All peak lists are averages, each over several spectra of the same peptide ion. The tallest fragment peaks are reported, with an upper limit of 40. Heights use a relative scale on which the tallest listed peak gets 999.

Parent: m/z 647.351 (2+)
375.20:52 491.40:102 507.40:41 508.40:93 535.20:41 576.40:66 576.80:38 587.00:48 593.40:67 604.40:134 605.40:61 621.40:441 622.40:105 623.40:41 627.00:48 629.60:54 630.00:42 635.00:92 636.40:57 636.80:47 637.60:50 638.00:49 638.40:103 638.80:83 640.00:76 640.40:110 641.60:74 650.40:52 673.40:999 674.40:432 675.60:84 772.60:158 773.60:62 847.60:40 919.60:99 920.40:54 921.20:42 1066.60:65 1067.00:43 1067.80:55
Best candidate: INFFVPGSSLGR
Confidence: 90%
Runners-up: none close
Monoisotopic mass: 1292.6877 Da
Share of listed intensity explained: 66%
Assignments:
375.20 52 b3
491.40 102 unassigned
507.40 41 unassigned
508.40 93 unassigned
535.20 41 unassigned
576.40 66 y6
576.80 38 unassigned
587.00 48 unassigned
593.40 67 a5
604.40 134 b5-NH3
605.40 61 b5-NH3 isotope
621.40 441 b5
622.40 105 b5 isotope
623.40 41 unassigned
627.00 48 unassigned
629.60 54 unassigned
630.00 42 unassigned
635.00 92 unassigned
636.40 57 unassigned
636.80 47 unassigned
637.60 50 unassigned
638.00 49 unassigned
638.40 103 precursor-H2O++
638.80 83 unassigned
640.00 76 unassigned
640.40 110 unassigned
641.60 74 unassigned
650.40 52 unassigned
673.40 999 y7
674.40 432 y7 isotope
675.60 84 unassigned
772.60 158 y8
773.60 62 y8 isotope
847.60 40 unassigned
919.60 99 y9
920.40 54 y9 isotope
921.20 42 unassigned
1066.60 65 y10
1067.00 43 unassigned
1067.80 55 unassigned

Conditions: Sample: Danio rerio. Spectra were acquired by CID fragmentation. Fragment masses are of low resolution, good to about 0.5 m/z.